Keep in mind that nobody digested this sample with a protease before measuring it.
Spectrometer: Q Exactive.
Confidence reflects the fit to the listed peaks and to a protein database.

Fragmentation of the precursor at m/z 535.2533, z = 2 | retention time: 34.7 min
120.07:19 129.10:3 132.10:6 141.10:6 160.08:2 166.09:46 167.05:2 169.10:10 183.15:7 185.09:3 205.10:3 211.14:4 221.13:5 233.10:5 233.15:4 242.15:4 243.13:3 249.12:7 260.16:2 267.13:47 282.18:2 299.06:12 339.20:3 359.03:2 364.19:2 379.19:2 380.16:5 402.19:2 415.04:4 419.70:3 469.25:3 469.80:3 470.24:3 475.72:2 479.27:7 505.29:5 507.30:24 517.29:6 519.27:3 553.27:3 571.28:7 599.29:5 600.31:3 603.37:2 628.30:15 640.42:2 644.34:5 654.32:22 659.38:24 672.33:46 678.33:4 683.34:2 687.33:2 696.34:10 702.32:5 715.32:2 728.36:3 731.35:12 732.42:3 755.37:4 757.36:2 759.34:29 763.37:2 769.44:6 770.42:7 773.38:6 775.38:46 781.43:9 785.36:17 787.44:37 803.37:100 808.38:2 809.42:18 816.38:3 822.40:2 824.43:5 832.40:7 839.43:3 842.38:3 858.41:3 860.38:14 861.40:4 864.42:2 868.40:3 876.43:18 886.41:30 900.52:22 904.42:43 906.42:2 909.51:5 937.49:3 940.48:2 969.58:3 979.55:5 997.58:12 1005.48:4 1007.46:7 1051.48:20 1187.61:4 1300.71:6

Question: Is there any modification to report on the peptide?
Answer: No, none.

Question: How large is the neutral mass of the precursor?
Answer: The neutral mass is 1068.492 Da, from (m/z − 1.00728) × 2.

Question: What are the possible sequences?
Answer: TPRDTTMTF
Estimated probability: 0.99

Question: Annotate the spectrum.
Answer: y_1 +F = 166.09, y_2 +T = 267.13, b_4 = 470.24, b_5 +T = 571.28, b_6 +T = 672.33, b_7 +M = 803.37, b_7++ = 402.19, b_8 +T = 904.42, y_2-H2O = 249.12, y_3-H2O = 380.16, y_8-H2O++ = 475.72, b_5-H2O = 553.27, b_6-H2O = 654.32, b_7-H2O = 785.36, b_8-H2O = 886.41, a_6 = 644.34, a_7 = 775.38, a_8 = 876.43, int PRDTTM = 702.32

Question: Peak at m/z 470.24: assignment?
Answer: The peak at m/z 470.24 is assigned to b_4, which represents the first 4 residues (TPRD), charge 1+.

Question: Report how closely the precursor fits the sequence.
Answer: Taking 535.2528 as the calculated m/z, the error equals +1.0 ppm.

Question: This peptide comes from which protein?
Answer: Calcium-transporting ATPase type 2C member 1 (ATP2C1, P98194), residues 804 to 812.